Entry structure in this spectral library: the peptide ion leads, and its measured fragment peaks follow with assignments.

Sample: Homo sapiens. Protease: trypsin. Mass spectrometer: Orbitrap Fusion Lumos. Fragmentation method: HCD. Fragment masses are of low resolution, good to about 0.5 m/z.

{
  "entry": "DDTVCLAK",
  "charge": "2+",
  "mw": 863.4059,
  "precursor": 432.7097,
  "masses": [129.2,130.2,136.1,147.2,159.1,173.2,175.1,185.1,186.0,189.1,200.1,201.1,203.1,217.2,218.2,231.1,232.1,244.2,262.2,286.1,295.3,304.1,308.6,314.2,316.2,331.2,332.1,335.8,343.2,361.2,365.3,366.2,367.3,371.3,377.9,378.7,380.1,384.5,385.3,387.2,389.2,393.5,394.2,395.3,396.3,401.4,402.3,410.4,411.2,412.2,413.2,415.2,417.2,423.4,424.3,435.2,532.3,533.3,534.3,634.3,635.3,841.4,842.4,843.4],
  "heights": [38.6,23.3,28.1,42.2,13.5,25.3,30.2,94.7,10.2,12.8,10.3,18.5,67.4,19.5,55.7,49.1,10.4,19.8,16.3,26.8,17.2,35.9,13.1,28.1,16.8,22.5,17.8,10.3,10.9,13.6,21.6,28.4,11.6,15.6,13.6,37.2,11.9,14.4,21.0,44.6,11.5,18.4,18.4,31.8,95.2,10.7,31.4,16.6,13.7,32.6,10.5,15.4,15.4,10.3,10.4,15.8,10.6,48.1,18.3,52.8,21.7,100.0,53.8,19.2],
  "annotation": ["y1-H2O","","","y1","","","","","","","y2-H2O","y2-NH3","a2","","y2","b2","","","","","","a3","","y3-NH3 or b3-H2O","","y3","b3","","","","","","","","","","","","","","","","","","","","","","","","","","y4-NH3","","","","","y5","","y6","y6 isotope","","",""]
}
Probability: 99%